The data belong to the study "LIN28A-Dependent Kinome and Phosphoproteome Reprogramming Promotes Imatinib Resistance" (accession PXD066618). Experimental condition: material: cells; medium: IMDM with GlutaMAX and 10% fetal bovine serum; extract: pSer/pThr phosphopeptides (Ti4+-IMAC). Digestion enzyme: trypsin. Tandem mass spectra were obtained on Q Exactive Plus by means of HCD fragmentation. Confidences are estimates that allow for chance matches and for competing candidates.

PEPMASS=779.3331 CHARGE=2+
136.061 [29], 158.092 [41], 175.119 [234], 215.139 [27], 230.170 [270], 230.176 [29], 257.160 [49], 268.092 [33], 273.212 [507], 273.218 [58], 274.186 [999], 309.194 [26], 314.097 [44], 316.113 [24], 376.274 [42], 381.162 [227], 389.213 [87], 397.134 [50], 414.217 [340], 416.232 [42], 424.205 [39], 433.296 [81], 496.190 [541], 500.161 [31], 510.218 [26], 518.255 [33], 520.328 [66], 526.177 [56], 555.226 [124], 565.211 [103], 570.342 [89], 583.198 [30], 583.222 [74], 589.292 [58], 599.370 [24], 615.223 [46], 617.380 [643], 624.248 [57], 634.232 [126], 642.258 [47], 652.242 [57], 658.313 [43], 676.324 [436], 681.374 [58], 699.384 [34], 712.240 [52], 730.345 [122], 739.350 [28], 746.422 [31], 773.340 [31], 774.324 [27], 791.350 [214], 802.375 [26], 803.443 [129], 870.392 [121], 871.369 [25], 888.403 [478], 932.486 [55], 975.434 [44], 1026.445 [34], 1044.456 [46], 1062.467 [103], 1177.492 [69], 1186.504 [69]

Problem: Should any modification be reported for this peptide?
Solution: Yes. To be listed: a TMT 6/10/11-plex tag on the N-terminus and trioxidation on C1.

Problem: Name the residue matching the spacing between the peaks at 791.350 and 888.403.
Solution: The gap amounts to 97.053; the matching residue is proline (P) at residue mass 97.053.

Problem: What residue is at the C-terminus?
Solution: The residue is arginine (R).

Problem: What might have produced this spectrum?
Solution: (tmt)-C(triox)DSSPDSAEDVR
Match probability: 90%

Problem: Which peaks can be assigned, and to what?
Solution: 175.119 (y1); 274.186 (y2); 389.213 (y3); 518.255 (y4); 589.292 (y5); 676.324 (y6); 791.350 (y7); 888.403 (y8); 975.434 (y9); 1062.467 (y10); 1177.492 (y11); 381.162 (b1); 496.190 (b2); 583.222 (b3); 158.092 (y1-NH3); 257.160 (y2-NH3); 658.313 (y6-H2O); 773.340 (y7-H2O); 774.324 (y7-NH3); 870.392 (y8-H2O); 871.369 (y8-NH3); 1044.456 (y10-H2O); 565.211 (b3-H2O); 652.242 (b4-H2O); 555.226 (a3); 316.113 (internal-AED); 615.223 (internal-PDSAED); 230.170 (cleaved tag)

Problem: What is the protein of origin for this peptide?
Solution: Alpha-2-HS-glycoprotein (AHSG, P02765), residues 132 to 143; it is shared, with other genes numbering 1.